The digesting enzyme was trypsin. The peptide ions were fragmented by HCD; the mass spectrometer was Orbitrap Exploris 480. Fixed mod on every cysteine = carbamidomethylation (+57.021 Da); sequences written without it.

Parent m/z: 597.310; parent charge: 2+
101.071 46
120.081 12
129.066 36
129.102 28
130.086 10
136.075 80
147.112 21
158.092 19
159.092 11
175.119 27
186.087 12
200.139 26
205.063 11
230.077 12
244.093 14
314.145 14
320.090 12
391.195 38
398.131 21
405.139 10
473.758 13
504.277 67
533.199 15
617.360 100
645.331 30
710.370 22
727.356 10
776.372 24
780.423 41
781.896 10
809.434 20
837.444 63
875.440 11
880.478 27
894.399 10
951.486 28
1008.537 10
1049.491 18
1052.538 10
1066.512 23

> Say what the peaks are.
imm Q: 101.071
y1-H2O: 129.102
y1-NH3: 130.086
imm Y: 136.075
y1: 147.112
a2: 158.092
b2: 186.087
b3: 314.145
y6: 710.370
y7: 809.434
y8: 880.478
y9: 1008.537

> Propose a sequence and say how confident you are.
NAQAVAEYLSK
Probability: 0.99
Runners-up: none
Probable second peptide in the scan: GADNGYLLTDR (2+), giving b2 129.066, y1 175.119, b3 244.093, y3 391.195, y4 504.277, y5 617.360, y6 780.423, y7 837.444, y8 951.486, y9 1066.512